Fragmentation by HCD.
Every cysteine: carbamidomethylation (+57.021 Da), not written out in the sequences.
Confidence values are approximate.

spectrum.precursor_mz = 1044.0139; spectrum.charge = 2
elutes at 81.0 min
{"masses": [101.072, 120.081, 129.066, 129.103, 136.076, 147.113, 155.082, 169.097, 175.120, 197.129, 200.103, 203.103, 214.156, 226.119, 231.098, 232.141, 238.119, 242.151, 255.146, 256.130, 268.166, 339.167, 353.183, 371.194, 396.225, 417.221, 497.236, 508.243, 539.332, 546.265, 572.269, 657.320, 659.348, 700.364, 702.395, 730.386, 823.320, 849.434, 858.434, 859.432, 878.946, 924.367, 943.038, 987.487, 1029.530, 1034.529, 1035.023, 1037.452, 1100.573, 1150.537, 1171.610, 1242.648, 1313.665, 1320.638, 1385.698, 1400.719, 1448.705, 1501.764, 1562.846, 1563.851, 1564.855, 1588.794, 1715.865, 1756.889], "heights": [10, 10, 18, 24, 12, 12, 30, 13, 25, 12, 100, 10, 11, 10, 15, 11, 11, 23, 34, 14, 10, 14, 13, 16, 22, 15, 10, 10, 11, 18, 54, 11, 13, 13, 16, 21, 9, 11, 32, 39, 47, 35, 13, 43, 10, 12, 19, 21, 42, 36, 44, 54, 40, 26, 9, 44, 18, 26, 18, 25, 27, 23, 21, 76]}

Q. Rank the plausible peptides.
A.
  GAAMPASTSAAALQEALENAGR, 0.99

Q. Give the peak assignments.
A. 101.072 -> a2, 129.066 -> b2, 169.097 -> PA internal, 175.120 -> y1, 200.103 -> b3, 214.156 -> LQ-CO internal, 232.141 -> y2, 238.119 -> PAS-H2O internal, 242.151 -> LQ internal, 256.130 -> PAS internal, 353.183 -> LQE-H2O internal, 371.194 -> LQE internal, 417.221 -> y4, 546.265 -> y5, 659.348 -> y6, 730.386 -> y7, 859.432 -> y8, 878.946 -> y18^2, 987.487 -> y9, 1100.573 -> y10, 1171.610 -> y11, 1242.648 -> y12, 1400.719 -> y14, 1501.764 -> y15, 1588.794 -> y16, 1756.889 -> y18

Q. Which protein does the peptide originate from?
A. Nuclear pore complex protein Nup155 (NUP155, O75694), residues 7 to 28.

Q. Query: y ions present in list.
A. y1, y2, y4, y5, y6, y7, y8, y9, y10, y11, y12, y14, y15, y16 and y18.

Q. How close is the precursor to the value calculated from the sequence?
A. A theoretical m/z of 1044.0129 puts the error at +0.9 ppm.